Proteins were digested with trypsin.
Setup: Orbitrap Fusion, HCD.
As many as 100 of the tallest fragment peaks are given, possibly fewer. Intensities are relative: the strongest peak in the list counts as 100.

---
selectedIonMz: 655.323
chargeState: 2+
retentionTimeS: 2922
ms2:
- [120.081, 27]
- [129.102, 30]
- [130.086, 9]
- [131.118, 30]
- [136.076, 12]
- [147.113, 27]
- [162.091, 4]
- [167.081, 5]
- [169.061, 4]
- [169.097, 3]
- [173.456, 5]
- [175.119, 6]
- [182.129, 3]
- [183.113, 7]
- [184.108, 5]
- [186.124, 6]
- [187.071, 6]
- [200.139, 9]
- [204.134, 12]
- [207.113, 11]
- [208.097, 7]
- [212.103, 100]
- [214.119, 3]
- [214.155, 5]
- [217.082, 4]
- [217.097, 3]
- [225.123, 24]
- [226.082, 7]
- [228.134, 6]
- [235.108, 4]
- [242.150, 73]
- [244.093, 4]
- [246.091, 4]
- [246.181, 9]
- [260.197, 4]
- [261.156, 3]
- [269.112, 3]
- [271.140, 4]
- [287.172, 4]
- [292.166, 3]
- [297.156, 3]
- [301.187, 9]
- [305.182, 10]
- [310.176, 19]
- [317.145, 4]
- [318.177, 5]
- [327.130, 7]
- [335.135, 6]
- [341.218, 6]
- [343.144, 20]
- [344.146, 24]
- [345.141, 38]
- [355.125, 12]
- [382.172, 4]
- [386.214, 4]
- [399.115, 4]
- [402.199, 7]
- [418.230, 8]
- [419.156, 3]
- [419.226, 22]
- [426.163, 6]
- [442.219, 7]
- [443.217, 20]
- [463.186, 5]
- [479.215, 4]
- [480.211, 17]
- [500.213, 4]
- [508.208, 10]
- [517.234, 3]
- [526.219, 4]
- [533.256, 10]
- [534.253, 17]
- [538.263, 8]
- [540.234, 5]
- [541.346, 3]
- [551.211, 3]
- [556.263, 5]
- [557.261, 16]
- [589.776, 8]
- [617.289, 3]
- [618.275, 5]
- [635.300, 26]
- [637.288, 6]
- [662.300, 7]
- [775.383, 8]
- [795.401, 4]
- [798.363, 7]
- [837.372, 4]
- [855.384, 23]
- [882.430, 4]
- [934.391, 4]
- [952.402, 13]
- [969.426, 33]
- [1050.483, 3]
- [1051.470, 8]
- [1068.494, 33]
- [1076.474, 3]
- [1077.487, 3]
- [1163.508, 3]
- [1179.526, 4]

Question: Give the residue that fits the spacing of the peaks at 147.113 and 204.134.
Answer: Difference 57.021, in line with glycine (G) (residue mass 57.021).

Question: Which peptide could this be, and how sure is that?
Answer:
- IQVNGYTDNTGK | very high

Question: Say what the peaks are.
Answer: y_1-18 at 129.10, y_1-17 at 130.09, imm Y at 136.08, y_1 at 147.11, y_2-18 at 186.12, y_2 at 204.13, a_2 at 214.16, b_2-17 at 225.12, b_2 at 242.15, internal VNG at 271.14, y_3-18 at 287.17, y_3 at 305.18, internal NGY at 335.14, b_3 at 341.22, y_4-17 at 402.20, y_4 at 419.23, y_5 at 534.25, y_11-18^2 at 589.78, y_6-18 at 617.29, y_6-17 at 618.28, y_6 at 635.30, y_7 at 798.36, y_8-18 at 837.37, y_8 at 855.38, y_9-17 at 952.40, y_9 at 969.43, y_10-18 at 1050.48, y_10-17 at 1051.47, y_10 at 1068.49, y_11-17 at 1179.53

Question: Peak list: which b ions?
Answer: b2 and b3.